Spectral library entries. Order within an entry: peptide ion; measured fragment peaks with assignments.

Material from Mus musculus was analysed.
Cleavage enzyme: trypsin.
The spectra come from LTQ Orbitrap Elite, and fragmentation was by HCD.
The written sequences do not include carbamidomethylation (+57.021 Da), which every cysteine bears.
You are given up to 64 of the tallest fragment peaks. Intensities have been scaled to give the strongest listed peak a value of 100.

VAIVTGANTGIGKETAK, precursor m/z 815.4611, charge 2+
129.1025; 60 y1-H2O
130.0867; 11 y1-NH3
131.0704; 12
143.1184; 15 a2
147.1131; 33 y1
149.0810; 10
157.1339; 10 int. AI-CO
169.0982; 8
171.1133; 53 b2
175.1193; 18
178.2894; 49
185.1286; 16 int. AI
185.1656; 17
201.1237; 9 y2-NH3
205.1060; 8
218.1503; 9 y2
234.1460; 13
239.1768; 28
240.1345; 11
244.1675; 16
260.1986; 23
272.1628; 9 int. TGI
284.1987; 100 b3
315.2034; 10
319.2006; 12 y3
355.2740; 8 a4
371.2320; 9 int. IVTG
383.2693; 11 b4
448.2440; 12 y4
501.2715; 10 y10-NH3^2+
536.2848; 9
554.2966; 16
572.3090; 15
624.3398; 22 y13^2+
633.3632; 36 y6
636.8184; 21
665.3597; 8 y14-NH3^2+
672.3494; 9
672.8340; 14
673.8745; 21 y14^2+
674.3658; 9
681.3384; 9
686.3553; 19
766.4017; 96
775.4051; 19
797.4341; 14
798.3926; 8
803.4703; 22 y8
806.9365; 11
904.5219; 17 y9
1000.5375; 8
1018.5640; 31 y10
1089.6001; 10 y11
1129.5969; 13 y12-NH3
1146.6232; 68 y12
1201.5878; 10
1210.6848; 8
1229.6593; 13 y13-H2O
1230.6475; 14 y13-NH3
1247.6730; 90 y13
1272.6276; 12
1343.7169; 20
1346.7428; 36 y14
1371.6987; 18
Reliability: confident, 99%

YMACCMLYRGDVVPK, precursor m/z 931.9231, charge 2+
129.1021; 16 y1-H2O
130.0861; 3 y1-NH3
133.0433; 1 Imm-C(cam)
136.0756; 8 Imm-Y
147.1126; 16 y1
176.8499; 1
178.2860; 8
179.9597; 1
209.1286; 2
219.1127; 11
226.1549; 18 y2-H2O
227.1385; 2 y2-NH3
232.0753; 1 int. AC
244.1656; 100 y2
250.1195; 2
267.1163; 19 a2
278.1141; 1
295.1114; 9 b2
321.0690; 1 int. CC
343.2350; 5 y3
366.1484; 4 b3
392.1044; 1 int. ACC
442.3028; 3 y4
492.2222; 2 int. YRGD
526.1799; 1 b4
564.2341; 2
629.7477; 2
711.2798; 6 b11^2+
746.8160; 1
747.3132; 2
770.4507; 2 y7
785.3802; 2
896.3804; 2
1046.5963; 2 y9
1056.4097; 3
1057.3947; 2
1127.4448; 6
1155.4757; 2
1177.6431; 2 y10
1226.5242; 5
1250.5192; 1
1254.5967; 5
1255.5779; 3
1258.4834; 1
1297.5983; 2
1298.5809; 2
1325.5793; 6
1337.6680; 3 y11
1338.6765; 3 y11 isotope
1368.6448; 1
1421.5491; 24 b11
1421.9513; 1
1456.6416; 2
1457.6180; 1
1492.6219; 2 a12
1497.7103; 3 y12
1504.5745; 1
1519.6488; 1
1520.6179; 14 b12
1568.7485; 4 y13
1575.7073; 2
1591.6910; 23 a13
1619.6830; 30 b13
1735.7686; 1
Reliability: confident, 99%